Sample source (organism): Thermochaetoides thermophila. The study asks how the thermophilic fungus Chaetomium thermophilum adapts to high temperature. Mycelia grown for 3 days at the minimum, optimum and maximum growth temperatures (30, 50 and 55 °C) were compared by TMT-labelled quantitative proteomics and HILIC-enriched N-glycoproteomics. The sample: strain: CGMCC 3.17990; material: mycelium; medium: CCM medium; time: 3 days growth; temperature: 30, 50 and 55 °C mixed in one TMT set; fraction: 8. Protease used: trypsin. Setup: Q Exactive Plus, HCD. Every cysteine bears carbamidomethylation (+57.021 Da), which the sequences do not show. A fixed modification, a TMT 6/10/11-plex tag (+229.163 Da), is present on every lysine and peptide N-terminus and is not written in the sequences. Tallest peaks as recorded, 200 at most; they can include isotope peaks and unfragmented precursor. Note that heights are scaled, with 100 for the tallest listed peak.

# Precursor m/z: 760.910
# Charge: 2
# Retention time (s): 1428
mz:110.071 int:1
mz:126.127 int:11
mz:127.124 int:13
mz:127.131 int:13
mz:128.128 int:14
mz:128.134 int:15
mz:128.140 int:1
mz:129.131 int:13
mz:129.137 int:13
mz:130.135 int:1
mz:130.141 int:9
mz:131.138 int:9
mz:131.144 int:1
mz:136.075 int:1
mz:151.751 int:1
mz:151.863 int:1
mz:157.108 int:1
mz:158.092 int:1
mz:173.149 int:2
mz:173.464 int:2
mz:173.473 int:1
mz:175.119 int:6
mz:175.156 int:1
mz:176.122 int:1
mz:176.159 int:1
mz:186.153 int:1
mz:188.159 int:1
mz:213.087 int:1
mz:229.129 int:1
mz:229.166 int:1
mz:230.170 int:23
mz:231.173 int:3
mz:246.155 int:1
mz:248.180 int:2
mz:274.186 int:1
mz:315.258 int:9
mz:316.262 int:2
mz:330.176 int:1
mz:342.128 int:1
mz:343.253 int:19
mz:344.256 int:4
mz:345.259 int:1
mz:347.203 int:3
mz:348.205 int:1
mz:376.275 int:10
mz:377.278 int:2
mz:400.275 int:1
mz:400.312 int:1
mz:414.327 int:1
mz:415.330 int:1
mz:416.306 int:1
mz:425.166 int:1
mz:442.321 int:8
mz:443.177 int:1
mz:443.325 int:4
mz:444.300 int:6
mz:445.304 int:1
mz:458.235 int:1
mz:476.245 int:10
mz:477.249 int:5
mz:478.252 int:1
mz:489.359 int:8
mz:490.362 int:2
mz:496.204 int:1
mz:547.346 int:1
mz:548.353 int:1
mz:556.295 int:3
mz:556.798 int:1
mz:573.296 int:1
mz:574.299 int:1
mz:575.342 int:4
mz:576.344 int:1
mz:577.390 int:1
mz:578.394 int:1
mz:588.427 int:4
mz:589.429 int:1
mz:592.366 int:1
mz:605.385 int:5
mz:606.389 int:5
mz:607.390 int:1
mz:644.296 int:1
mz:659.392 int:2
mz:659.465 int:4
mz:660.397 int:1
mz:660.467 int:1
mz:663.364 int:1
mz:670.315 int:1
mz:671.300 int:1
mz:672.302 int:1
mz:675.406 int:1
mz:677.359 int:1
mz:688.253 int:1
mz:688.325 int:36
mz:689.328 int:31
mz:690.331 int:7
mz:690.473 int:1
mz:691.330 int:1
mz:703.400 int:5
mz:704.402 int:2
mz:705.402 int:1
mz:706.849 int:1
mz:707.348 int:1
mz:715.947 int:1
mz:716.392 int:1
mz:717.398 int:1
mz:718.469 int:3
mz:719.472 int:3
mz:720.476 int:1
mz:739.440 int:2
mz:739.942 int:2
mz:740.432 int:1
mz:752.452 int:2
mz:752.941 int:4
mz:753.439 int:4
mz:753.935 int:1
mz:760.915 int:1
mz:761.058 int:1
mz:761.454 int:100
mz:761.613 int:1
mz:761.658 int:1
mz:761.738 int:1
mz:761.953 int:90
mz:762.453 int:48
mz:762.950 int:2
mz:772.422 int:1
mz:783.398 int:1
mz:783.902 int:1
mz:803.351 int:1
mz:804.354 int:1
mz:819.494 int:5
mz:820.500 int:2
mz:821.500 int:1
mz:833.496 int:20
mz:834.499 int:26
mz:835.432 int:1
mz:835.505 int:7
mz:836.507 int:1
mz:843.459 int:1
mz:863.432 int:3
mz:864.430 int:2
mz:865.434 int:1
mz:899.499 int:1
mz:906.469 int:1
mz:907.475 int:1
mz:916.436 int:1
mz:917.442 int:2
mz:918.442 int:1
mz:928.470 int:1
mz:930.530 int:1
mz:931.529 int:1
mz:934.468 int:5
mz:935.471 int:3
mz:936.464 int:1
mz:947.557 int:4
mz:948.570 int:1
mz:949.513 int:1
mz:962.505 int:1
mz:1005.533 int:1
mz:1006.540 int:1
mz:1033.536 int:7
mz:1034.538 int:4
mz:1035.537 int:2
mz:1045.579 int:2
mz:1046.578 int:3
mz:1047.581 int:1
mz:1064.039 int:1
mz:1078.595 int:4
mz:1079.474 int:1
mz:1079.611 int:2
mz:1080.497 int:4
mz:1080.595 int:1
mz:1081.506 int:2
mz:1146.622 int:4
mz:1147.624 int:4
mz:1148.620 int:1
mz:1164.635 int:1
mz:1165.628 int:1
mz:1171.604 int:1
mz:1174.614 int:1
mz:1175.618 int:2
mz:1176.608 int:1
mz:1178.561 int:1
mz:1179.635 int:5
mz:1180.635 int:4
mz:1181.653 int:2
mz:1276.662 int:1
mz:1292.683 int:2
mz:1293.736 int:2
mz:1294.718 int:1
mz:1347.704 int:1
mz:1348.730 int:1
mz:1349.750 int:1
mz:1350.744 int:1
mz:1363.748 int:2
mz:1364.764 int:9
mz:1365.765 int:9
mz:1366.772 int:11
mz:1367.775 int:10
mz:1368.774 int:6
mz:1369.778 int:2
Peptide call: LVYIDPDETAR (prob. 99%)
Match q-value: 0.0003; Measured neutral mass: 1519.805 Da
Identified fragments:
reporter ion 126.127
reporter ion 127.124
reporter ion 127.131
reporter ion 128.128
reporter ion 128.134
reporter ion 128.140
reporter ion 129.131
reporter ion 129.137
reporter ion 130.135
reporter ion 130.141
reporter ion 131.138
reporter ion 131.144
immonium Y 136.075
y1-H2O 157.108
y1-NH3 158.092
y1 175.119
y1 13C 176.122
y2-NH3 229.129
tag ion 230.170
tag ion 13C 231.173
y2 246.155
a1 315.258
a1 13C 316.262
y3-NH3 330.176
PDE internal 342.128
b1 343.253
b1 13C 344.256
b1 13C2 345.259
y3 347.203
y3 13C 348.205
a2 414.327
a2 13C 415.330
b2 442.321
PDET internal 443.177
b2 13C 443.325
y4-H2O 458.235
y4 476.245
y4 13C 477.249
y4 13C2 478.252
a3 577.390
a3 13C 578.394
b3 605.385
y6-H2O 670.315
y6-NH3 671.300
y6 688.325
y6 13C 689.328
y6 13C2 690.331
a4 690.473
y6 13C3 691.330
b4 718.469
prec++ 760.915
y7 803.351
y7 13C 804.354
b5 833.496
y8 916.436
b7 1045.579
a8 1146.622
a8 13C 1147.624
a8 13C2 1148.620
b8 1174.614
y10 1178.561